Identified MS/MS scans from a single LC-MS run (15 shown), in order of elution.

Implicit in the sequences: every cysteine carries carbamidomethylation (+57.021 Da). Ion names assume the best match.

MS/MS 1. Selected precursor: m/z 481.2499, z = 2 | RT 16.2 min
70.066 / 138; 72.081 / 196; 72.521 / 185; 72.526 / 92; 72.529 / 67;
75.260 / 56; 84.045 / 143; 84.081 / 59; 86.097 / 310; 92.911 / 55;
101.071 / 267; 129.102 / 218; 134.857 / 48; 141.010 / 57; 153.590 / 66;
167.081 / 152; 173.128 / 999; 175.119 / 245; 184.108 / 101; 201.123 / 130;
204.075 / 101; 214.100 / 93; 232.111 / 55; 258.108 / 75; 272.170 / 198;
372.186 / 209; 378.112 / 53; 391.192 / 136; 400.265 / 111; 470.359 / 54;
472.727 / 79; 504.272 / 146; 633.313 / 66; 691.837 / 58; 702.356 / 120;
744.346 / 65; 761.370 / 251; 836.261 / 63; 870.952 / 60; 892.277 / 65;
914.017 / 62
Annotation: a2 = 173.128 | imm(L/I) = 86.097 | imm(Q) = 101.071 | y6 = 761.370 | y1 = 175.119 | y6-18(2+) = 372.186 | imm(V) = 72.081 | y4 = 504.272 | imm(E-18) = 84.045 | y3 = 391.192 | b2 = 201.123 | prec-17(2+) = 472.727 | internal-QE = 258.108 | y5 = 633.313 | y6-17 = 744.346
Leading candidate: TVQELSER [0.99]
Modified residues: none
Theoretical neutral mass: 960.4876 Da
Intensity explained: 58%
Protein: Iron(III) dicitrate transport protein FecA (fecA, A0A0K2G9R9)

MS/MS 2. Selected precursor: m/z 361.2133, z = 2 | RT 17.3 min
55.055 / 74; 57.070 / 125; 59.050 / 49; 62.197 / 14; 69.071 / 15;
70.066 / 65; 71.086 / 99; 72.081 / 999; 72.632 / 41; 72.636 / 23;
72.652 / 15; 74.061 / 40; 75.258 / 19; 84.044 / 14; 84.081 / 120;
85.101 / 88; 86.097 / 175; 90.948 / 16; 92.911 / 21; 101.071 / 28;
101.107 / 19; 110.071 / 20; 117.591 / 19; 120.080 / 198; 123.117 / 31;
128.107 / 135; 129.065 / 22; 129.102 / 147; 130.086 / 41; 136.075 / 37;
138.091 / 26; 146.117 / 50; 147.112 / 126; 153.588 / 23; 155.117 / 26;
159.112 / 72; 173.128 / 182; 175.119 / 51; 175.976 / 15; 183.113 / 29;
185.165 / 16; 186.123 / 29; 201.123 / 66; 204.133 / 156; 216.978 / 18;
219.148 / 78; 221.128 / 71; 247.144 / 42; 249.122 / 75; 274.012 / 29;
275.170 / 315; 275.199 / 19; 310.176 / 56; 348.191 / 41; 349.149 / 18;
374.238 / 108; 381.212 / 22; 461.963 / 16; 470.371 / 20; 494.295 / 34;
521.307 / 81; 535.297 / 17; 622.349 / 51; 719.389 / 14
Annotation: imm(V) = 72.081 | y3 = 275.170 | imm(F) = 120.080 | a2 = 173.128 | y2 = 204.133 | y1-18 = 129.102 | y1 = 147.112 | imm(K-17) = 84.081 | y4 = 374.238 | y5 = 521.307 | internal-FV-28 = 219.148 | internal-TF = 249.122 | internal-TF-28 = 221.128 | b2 = 201.123 | y6 = 622.349 | internal-FV = 247.144 | y1-17 = 130.086 | b3 = 348.191 | imm(T) = 74.061 | y2-18 = 186.123 | b2-18 = 183.113 | internal-AG-28 = 101.071 | internal-AG = 129.065 | imm(K) = 101.107
Leading candidate: VTFVAGK [0.99]
Modified residues: none
Theoretical neutral mass: 720.4170 Da
Intensity explained: 65%
Protein: Penicillin-binding protein activator LpoB (NITMOv2_3177, A0A0K2GF46)

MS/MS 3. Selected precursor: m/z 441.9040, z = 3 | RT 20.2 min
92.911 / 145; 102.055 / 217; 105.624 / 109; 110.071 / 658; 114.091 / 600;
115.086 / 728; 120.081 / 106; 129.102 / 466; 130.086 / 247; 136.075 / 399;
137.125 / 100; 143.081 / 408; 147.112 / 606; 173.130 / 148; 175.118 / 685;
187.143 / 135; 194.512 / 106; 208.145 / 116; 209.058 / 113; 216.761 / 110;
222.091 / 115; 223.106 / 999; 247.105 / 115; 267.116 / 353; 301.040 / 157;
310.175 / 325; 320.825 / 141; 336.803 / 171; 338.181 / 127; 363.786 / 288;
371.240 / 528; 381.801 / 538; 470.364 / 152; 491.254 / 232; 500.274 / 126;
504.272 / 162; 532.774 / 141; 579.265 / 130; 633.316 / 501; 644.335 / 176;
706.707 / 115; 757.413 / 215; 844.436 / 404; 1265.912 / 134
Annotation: a2 = 115.086 | y1 = 175.118 | imm(H) = 110.071 | y3 = 371.240 | b2 = 143.081 | y8 = 844.436 | y9(2+) = 491.254 | imm(E) = 102.055 | y7 = 757.413 | y6 = 644.335 | y10-18(2+) = 532.774 | internal-VTH = 338.181 | y4 = 500.274
Leading candidate: AAVTHSLGSEPVR [0.99]
Modified residues: none
Theoretical neutral mass: 1322.6943 Da
Intensity explained: 37%
Protein: DNA 3'-5' helicase (NITMOv2_2264, A0A0K2GCJ6)

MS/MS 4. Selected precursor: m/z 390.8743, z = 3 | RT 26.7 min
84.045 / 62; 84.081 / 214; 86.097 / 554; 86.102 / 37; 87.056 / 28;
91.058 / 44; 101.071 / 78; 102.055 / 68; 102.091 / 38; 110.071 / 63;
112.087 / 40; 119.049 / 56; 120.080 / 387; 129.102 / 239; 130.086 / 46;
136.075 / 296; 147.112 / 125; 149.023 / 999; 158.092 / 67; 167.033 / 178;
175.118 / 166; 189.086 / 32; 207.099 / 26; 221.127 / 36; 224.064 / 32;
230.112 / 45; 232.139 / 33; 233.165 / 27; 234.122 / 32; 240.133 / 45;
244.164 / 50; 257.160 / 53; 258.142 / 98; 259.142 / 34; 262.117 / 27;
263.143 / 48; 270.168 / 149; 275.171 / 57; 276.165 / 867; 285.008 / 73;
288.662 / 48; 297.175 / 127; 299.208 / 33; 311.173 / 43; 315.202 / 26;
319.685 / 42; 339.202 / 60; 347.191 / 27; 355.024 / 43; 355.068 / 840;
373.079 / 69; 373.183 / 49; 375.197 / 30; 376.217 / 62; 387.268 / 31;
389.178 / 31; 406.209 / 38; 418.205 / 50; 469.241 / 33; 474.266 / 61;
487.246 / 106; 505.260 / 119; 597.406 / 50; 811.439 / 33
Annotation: imm(L/I) = 86.097 | imm(F) = 120.080 | imm(Y) = 136.075 | y1-18 = 129.102 | imm(K-17) = 84.081 | y1 = 147.112 | y4 = 505.260 | y4-18 = 487.246 | y2-17 = 258.142 | imm(Q) = 101.071 | imm(E) = 102.055 | y3 = 376.217 | imm(E-18) = 84.045 | y2 = 275.171 | y2-18 = 257.160 | y1-17 = 130.086 | b3 = 406.209 | b3-17 = 389.178 | imm(N) = 87.056
Leading candidate: YKNFLETQK [0.99]
Modified residues: none
Theoretical neutral mass: 1169.6081 Da
Intensity explained: 35%
Protein: Thiazole synthase (thiG, A0A0K2GH65)

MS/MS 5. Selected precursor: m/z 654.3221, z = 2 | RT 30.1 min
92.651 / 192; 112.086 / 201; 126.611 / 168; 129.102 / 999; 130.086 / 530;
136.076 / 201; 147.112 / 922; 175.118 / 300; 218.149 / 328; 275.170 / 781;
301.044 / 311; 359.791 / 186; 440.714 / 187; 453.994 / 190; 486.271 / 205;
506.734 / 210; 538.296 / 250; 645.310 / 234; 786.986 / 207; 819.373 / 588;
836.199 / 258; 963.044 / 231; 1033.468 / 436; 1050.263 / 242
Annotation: y1-18 = 129.102 | y1 = 147.112 | y3 = 275.170 | b7 = 819.373 | y1-17 = 130.086 | b9 = 1033.468 | y2 = 218.149 | prec-18(2+) = 645.310 | imm(R-17) = 112.086
Leading candidate: RPASFMEVDGAK [0.90]
Modified residues: none
Theoretical neutral mass: 1306.6340 Da
Intensity explained: 60%
Protein: Aminotransferase (dapL, A0A0K2G7A0)

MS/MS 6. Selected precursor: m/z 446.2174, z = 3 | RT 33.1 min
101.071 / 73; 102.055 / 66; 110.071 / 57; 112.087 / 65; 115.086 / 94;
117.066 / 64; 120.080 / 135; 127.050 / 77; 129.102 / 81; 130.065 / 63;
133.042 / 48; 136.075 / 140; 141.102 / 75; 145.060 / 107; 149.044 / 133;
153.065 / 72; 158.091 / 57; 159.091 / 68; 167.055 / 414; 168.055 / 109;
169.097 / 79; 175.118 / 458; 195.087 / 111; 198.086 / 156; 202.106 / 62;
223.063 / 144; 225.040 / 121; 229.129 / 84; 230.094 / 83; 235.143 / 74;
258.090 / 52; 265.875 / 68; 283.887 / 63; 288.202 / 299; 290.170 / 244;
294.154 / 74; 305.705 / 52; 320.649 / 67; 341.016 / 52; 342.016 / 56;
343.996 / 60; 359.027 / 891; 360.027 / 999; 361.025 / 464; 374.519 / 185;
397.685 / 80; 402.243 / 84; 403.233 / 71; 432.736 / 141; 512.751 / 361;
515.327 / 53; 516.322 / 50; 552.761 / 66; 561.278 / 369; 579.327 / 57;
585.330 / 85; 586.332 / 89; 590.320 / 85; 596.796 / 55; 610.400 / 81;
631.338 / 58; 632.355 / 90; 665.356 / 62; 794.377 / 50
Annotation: y1 = 175.118 | y9(2+) = 561.278 | y8(2+) = 512.751 | y4(2+) = 290.170 | y9(3+) = 374.519 | b3-18 = 198.086 | y7(2+) = 432.736 | imm(F) = 120.080 | b2 = 145.060 | b2-18 = 127.050 | y9-17(2+) = 552.761 | imm(R-17) = 112.087 | a2 = 117.066 | y1-17 = 158.091 | y10(2+) = 596.796 | imm(C(cam)) = 133.042
Leading candidate: GSAPCGLDTFRR [0.99]
Modified residues: only the fixed ones
Theoretical neutral mass: 1335.6354 Da
Intensity explained: 29%
Protein: Uncharacterized protein (NITMOv2_0519, A0A0K2G7Q4)

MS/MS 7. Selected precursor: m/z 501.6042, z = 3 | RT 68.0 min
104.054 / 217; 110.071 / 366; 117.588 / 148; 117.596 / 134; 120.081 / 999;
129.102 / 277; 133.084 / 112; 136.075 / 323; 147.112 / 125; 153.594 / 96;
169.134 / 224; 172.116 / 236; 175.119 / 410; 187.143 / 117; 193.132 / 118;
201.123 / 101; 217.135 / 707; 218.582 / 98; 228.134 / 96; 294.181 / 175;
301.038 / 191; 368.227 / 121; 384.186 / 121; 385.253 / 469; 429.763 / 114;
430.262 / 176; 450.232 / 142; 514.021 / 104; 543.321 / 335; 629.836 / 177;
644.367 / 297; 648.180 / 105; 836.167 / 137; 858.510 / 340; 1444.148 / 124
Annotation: imm(F) = 120.081 | a2 = 217.135 | y3 = 385.253 | y1 = 175.119 | y5 = 543.321 | y6 = 644.367 | imm(M) = 104.054 | y12(2+) = 629.836 | internal-PPV = 294.181 | y3-17 = 368.227 | y3(2+) = 193.132
Leading candidate: MIPPVSSFTSAPLR [0.90]
Modified residues: none
Theoretical neutral mass: 1501.7963 Da
Intensity explained: 50%
Protein: Coenzyme Q-binding protein COQ10 START domain-containing protein (NITMOv2_4138, A0A0K2GHU2)

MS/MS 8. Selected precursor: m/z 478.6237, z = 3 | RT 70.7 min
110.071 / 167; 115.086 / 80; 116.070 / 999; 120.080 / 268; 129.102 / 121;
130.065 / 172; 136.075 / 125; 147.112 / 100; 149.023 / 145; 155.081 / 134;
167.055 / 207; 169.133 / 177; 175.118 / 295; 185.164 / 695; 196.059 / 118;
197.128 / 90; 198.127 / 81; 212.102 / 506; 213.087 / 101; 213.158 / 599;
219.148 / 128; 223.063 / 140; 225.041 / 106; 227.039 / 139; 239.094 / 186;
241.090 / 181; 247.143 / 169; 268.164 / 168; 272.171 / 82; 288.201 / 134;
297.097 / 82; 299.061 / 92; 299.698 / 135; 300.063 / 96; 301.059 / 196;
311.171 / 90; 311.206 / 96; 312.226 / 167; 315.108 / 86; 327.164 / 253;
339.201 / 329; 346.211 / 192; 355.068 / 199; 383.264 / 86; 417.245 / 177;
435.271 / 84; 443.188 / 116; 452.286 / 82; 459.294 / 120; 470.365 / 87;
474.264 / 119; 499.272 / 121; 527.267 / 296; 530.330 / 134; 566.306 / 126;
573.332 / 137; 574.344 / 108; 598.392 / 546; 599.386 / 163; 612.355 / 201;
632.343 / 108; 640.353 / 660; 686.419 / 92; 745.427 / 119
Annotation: b5 = 640.353 | y6 = 598.392 | b4 = 527.267 | a5 = 612.355 | y6(2+) = 299.698 | y1-18 = 129.102 | a4 = 499.272 | y1 = 147.112
Leading candidate: RPSWLPVPGLALK [0.90]
Modified residues: none
Theoretical neutral mass: 1432.8555 Da
Intensity explained: 18%
Protein: Epimerase family protein YfcH (NITMOv2_0139, A0A0K2G6U5)

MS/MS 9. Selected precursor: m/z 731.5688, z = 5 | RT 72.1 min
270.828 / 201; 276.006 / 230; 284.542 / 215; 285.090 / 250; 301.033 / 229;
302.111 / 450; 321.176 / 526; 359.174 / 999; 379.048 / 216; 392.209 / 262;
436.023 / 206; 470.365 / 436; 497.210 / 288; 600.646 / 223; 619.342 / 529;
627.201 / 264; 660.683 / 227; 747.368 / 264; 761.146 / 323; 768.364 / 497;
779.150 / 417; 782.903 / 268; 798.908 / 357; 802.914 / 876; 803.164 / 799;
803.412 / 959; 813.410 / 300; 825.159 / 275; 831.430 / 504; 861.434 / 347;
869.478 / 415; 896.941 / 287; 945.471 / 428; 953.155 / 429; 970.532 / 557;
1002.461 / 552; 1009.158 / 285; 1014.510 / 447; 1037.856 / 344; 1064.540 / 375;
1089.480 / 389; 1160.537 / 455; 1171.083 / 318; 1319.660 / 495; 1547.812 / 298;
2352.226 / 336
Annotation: b3 = 359.174 | y9 = 970.532 | y6 = 619.342 | y3 = 321.176 | y11 = 1319.660 | y8 = 869.478 | y27(3+) = 1037.856 | y13 = 1547.812 | y4 = 392.209
Leading candidate: NMLSPAANFQARPTKNDHIEVWYTHLNLASSK [0.90]
Modified residues: none
Theoretical neutral mass: 3652.8209 Da
Intensity explained: 24%
Protein: Alginate export domain-containing protein (NITMOv2_4425, A0A0K2GIM6)

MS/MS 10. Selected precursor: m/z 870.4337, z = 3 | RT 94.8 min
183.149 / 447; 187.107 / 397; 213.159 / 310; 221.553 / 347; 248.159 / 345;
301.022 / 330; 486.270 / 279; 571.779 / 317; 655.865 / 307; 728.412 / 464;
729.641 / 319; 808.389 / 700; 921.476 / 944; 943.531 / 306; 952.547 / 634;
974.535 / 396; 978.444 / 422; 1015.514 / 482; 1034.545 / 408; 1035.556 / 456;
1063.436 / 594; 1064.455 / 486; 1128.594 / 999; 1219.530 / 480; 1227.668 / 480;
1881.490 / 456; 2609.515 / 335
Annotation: b9 = 921.476 | b8 = 808.389 | y9 = 1063.436 | y11 = 1219.530 | b10 M+1 = 1035.556 | b10 = 1034.545 | y2 = 248.159
Leading candidate: ISHGLNADILVLSGGVSMGDYDFTK [0.90]
Modified residues: none
Theoretical neutral mass: 2608.2843 Da
Intensity explained: 32%
Protein: Molybdopterin molybdenumtransferase (moeA, A0A0K2GGH8)

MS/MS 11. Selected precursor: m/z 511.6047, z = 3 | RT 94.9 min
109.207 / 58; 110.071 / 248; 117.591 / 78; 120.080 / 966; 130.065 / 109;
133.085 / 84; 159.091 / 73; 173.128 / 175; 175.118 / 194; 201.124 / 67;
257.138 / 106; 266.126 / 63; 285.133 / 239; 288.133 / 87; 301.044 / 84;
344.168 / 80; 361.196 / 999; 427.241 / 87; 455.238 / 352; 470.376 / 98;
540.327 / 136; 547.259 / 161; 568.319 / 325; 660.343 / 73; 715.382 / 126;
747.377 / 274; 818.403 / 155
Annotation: y2 = 361.196 | imm(F) = 120.080 | b4 = 455.238 | b5 = 568.319 | y6 = 747.377 | imm(H) = 110.071 | b2 = 285.133 | y1 = 175.118 | internal-SL-28 = 173.128 | y4 = 547.259 | a5 = 540.327 | b6 = 715.382 | a2 = 257.138 | a4 = 427.241 | y2-17 = 344.168 | imm(W) = 159.091 | y5 = 660.343 | internal-SL = 201.124
Leading candidate: HFGLIFASLADWR [0.99]
Modified residues: none
Theoretical neutral mass: 1531.7936 Da
Intensity explained: 85%
Protein: Putative Glyoxalase (NITMOv2_4632, A0A0K2GJ78)

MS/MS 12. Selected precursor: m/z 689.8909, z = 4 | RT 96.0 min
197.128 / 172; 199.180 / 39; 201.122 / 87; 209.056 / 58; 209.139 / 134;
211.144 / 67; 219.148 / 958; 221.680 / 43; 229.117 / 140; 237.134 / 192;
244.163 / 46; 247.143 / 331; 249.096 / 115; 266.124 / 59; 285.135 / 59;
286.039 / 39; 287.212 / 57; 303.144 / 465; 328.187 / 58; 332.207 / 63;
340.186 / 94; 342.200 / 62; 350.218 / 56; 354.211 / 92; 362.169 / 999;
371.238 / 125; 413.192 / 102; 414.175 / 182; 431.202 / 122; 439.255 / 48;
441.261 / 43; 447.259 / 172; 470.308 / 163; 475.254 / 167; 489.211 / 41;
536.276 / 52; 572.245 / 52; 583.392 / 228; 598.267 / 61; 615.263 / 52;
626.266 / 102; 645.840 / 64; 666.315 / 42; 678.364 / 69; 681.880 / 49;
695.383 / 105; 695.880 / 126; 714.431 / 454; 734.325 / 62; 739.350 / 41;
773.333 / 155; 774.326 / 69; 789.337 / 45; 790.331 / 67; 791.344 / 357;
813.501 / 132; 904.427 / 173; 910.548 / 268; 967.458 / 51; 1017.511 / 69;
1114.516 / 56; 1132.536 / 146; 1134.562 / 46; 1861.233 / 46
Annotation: y6 = 714.431 | y8 = 910.548 | y5 = 583.392 | b2 = 237.134 | y8-17(2+) = 447.259 | y4 = 470.308 | a2 = 209.139 | y7 = 813.501 | b12(2+) M+1 = 695.880 | y3 = 371.238 | b12(2+) = 695.383 | internal-PIE = 340.186 | y3-17 = 354.211 | b11(2+) = 645.840 | b3-18 = 332.207 | internal-IEV = 342.200 | internal-EVV = 328.187 | b3 = 350.218 | b5 = 536.276 | internal-PIEV = 439.255
Leading candidate: HVIADTKWPIEVVSTGLPVMIVPVR [0.90]
Modified residues: none
Theoretical neutral mass: 2755.5459 Da
Intensity explained: 30%
Protein: Putative isomerase (yddE, A0A0K2GC12)

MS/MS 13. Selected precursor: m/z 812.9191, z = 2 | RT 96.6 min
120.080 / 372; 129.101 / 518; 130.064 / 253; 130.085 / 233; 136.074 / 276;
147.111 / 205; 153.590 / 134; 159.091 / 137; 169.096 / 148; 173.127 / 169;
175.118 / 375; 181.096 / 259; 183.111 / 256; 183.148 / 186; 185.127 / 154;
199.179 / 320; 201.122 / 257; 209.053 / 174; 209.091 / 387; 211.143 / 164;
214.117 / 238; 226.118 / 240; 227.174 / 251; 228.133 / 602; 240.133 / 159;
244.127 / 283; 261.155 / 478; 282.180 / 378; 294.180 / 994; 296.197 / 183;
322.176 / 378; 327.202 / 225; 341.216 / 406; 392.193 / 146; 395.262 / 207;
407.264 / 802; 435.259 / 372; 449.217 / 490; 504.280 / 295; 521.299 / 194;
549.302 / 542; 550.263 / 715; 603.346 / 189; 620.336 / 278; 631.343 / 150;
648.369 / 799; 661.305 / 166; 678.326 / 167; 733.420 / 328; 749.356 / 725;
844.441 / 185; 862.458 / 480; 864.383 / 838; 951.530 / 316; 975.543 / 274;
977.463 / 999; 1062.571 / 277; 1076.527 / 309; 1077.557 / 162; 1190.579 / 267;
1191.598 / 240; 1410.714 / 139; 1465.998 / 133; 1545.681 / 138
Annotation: y9 = 977.463 | a3 = 294.180 | y8 = 864.383 | a4 = 407.264 | b6 = 648.369 | y7 = 749.356 | y5 = 550.263 | internal-LN = 228.133 | b5 = 549.302 | y1-18 = 129.101 | y4 = 449.217 | y2 = 261.155 | internal-ILN = 341.216 | b2 = 209.091 | b3 = 322.176 | b4 = 435.259 | internal-IL-28 = 199.179 | y10 = 1076.527 | y2-17 = 244.127 | y11 = 1190.579 | a2 = 181.096 | internal-IL = 227.174 | internal-NV = 214.117 | y1-17 = 130.085 | internal-LNV = 327.202 | y1 = 147.111 | internal-PI-28 = 183.148 | y6 = 678.326 | y6-17 = 661.305 | internal-PI = 211.143 | b6-17 = 631.343 | y3 = 392.193
Leading candidate: [Gln->pyro-Glu]-QPILNVLDAQTGMNK [0.99]
Modified residues: cyclisation to pyroglutamate on the N-terminus
Theoretical neutral mass: 1623.8290 Da
Intensity explained: 64%
Protein: Putative monohem cytochrome c (NITMOv2_3641, A0A0K2GGE8)
Another precursor seems to contribute: ISIGALTHSAPAAALSLELTAVSSR [z=3] - y1 = 175.118 | b2 = 201.122 | y6 = 620.336 | y7 = 733.420 | y8 = 862.458 | y9 = 975.543 | y10 = 1062.571

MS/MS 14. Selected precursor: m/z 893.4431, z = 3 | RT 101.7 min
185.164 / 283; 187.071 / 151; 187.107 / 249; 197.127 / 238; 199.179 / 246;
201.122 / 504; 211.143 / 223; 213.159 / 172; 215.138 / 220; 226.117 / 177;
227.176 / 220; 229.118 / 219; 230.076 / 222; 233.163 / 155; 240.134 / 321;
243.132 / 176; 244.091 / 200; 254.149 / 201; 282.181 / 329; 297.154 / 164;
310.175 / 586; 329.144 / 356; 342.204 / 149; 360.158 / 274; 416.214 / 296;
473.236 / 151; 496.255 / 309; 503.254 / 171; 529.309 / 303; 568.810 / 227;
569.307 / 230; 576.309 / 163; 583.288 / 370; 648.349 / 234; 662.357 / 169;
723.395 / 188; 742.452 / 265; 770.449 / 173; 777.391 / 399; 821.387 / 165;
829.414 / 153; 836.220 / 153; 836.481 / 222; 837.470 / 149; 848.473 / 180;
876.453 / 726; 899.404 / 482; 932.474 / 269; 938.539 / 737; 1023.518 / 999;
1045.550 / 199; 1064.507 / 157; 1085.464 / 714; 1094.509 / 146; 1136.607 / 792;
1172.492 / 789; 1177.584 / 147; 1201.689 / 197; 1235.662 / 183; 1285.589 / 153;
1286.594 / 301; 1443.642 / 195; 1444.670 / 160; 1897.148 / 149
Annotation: b9 = 1023.518 | b10 = 1136.607 | y10 = 1172.492 | b8 = 876.453 | y9 = 1085.464 | y2 = 310.175 | internal-IS = 201.122 | y7 = 899.404 | b7 = 777.391 | y4 = 583.288 | y3 = 496.255 | internal-LV-28 = 185.164 | b2 = 187.107 | b6 = 648.349 | b10(2+) M+1 = 569.307 | b10(2+) = 568.810 | internal-LE-28 = 215.138 | internal-EV = 229.118 | internal-GEG = 244.091 | y13 = 1443.642 | b11 = 1235.662 | internal-LE = 243.132 | internal-LV = 213.159 | b9-18(2+) = 503.254 | internal-PHLEV = 576.309 | y11 = 1285.589 | internal-GE = 187.071
Leading candidate: SVNPHLEVFLVSAISGEGMQSWYK [0.99]
Modified residues: none
Theoretical neutral mass: 2677.3210 Da
Intensity explained: 54%
Protein: Hydrogenase nickel incorporation protein (hypB, A0A088ND36)

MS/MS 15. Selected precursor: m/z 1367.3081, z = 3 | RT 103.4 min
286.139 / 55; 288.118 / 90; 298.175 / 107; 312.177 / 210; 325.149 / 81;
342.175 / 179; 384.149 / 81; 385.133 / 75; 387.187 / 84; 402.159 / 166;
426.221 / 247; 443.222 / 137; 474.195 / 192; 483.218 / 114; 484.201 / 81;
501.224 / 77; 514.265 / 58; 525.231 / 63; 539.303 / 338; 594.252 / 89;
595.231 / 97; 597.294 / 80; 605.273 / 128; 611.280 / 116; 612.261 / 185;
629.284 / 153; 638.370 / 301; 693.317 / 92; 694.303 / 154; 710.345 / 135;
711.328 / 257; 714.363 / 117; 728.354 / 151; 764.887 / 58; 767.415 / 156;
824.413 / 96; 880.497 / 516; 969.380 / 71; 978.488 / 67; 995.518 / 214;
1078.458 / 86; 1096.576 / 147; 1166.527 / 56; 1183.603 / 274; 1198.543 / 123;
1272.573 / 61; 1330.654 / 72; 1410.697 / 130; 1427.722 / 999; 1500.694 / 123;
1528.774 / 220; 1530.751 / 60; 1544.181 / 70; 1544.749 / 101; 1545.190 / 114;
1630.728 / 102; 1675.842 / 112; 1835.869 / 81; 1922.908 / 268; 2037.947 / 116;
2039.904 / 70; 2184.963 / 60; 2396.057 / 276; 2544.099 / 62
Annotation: y12 = 1427.722 | y7 = 880.497 | y4 = 539.303 | y5 = 638.370 | y20 = 2396.057 | y10 = 1183.603 | y16 = 1922.908 | b7-17 = 711.328 | y3 = 426.221 | y13 = 1528.774 | y8 = 995.518 | y2 = 312.177 | internal-PNFD = 474.195 | b6-17 = 612.261 | b3 = 342.175 | internal-NTGE = 402.159 | y6 = 767.415 | b6 = 629.284 | b7 = 728.354 | y9 = 1096.576 | b4 = 443.222 | b7-18 = 710.345 | y12-17 = 1410.697 | internal-PLSCF = 605.273 | y25(2+) = 1500.694 | y20(2+) = 1198.543 | y12(2+) = 714.363 | y17 = 2037.947 | b6-18 = 611.280 | b5-17 = 483.218 | y14 = 1675.842 | internal-SPL = 298.175 | b8-17 = 824.413 | internal-TGE = 288.118 | internal-TGEV = 387.187 | y15 = 1835.869 | b3-17 = 325.149 | y11 = 1330.654 | y26(2+) = 1544.181 | y8-17 = 978.488 | y18 = 2184.963 | y13(2+) = 764.887 | internal-GEV = 286.139
Leading candidate: NLNTGEVITASPLSCFPNFDSCFTPFSTDLEVLNHR [0.99]
Modified residues: only the fixed ones
Theoretical neutral mass: 4098.9092 Da
Intensity explained: 82%
Protein: Putative Vitamin B12 transporter BtuB (NITMOv2_1830, A0A0K2GBC1)

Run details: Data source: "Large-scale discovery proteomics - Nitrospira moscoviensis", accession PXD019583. In terms of species, the sample is from Nitrospira moscoviensis. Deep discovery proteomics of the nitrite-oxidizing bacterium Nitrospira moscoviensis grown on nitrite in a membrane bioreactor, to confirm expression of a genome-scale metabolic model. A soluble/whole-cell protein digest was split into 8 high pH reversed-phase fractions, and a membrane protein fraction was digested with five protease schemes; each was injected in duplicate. The sample: run type: fraction series; strain: M-1; genome: NZ_CP011801.1; material: cells; medium: NOB mineral salts medium with nitrite; setting: membrane bioreactor, steady state; extract: soluble protein fraction, high pH reversed-phase fractionated; fraction: high pH fraction 8. The peptides result from digestion with trypsin. Acquisition instrument: Q Exactive.